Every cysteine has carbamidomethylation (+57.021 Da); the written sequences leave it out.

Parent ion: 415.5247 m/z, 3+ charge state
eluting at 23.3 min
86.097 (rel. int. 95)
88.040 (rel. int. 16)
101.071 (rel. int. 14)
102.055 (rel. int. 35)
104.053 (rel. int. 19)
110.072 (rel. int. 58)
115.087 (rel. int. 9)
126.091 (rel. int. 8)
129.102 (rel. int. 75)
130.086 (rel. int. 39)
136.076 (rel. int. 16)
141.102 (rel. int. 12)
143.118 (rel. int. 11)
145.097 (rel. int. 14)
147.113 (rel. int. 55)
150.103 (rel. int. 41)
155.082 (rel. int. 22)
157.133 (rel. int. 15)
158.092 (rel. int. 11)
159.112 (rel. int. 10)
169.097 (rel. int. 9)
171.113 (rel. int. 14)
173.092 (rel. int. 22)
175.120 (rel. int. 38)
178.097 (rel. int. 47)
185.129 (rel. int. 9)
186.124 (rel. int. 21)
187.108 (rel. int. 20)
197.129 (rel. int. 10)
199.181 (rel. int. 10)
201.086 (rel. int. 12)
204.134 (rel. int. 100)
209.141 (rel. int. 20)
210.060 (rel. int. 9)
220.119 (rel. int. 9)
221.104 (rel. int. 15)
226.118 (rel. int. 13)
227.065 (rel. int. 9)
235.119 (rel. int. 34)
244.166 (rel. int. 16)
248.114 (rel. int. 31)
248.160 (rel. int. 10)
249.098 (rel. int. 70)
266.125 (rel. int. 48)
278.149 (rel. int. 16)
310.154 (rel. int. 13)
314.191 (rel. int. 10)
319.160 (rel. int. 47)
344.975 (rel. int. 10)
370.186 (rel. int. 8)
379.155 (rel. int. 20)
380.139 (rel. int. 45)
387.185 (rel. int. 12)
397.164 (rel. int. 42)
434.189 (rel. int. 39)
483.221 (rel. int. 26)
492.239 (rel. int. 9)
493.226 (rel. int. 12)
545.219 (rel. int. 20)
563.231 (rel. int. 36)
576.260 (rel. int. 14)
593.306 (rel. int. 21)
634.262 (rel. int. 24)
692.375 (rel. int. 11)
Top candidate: QHMLTAEDDGK [0.99]
Modified residues: none; Chemical formula: C50H81N15O20S; Monoisotopic mass: 1243.5503 Da; Error: +1.6 ppm; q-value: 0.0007; From protein: Up-regulated in Daf-2 domain-containing protein (pud-1.2, G5EET8); Protein's organism: Caenorhabditis elegans; Neutral mass: 1243.552 Da; Order taken from the database: Q1-H2, L4-T5
Labelled peaks:
immonium L/I	86.097
immonium D	88.040
a1	101.071
immonium E	102.055
immonium M	104.053
immonium H	110.072
y1-H2O	129.102
y1-NH3	130.086
internal TA-CO	145.097
y1	147.113
internal TA-H2O	155.082
internal TA	173.092
y2-H2O	186.124
y2-NH3	187.108
internal AE	201.086
y2	204.134
b2-H2O	248.114
b2-NH3	249.098
b2	266.125
y3	319.160
b3-H2O	379.155
b3-NH3	380.139
b3	397.164
y4	434.189
b4-H2O	492.239
b4-NH3	493.226
y5-H2O	545.219
y5	563.231
y6	634.262

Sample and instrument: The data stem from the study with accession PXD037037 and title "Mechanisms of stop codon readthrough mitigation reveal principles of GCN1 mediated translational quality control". Species in the dataset: Caenorhabditis elegans and Homo sapiens. Peptides were generated by digestion with trypsin. MS2 spectra: HCD, acquired on Q Exactive HF.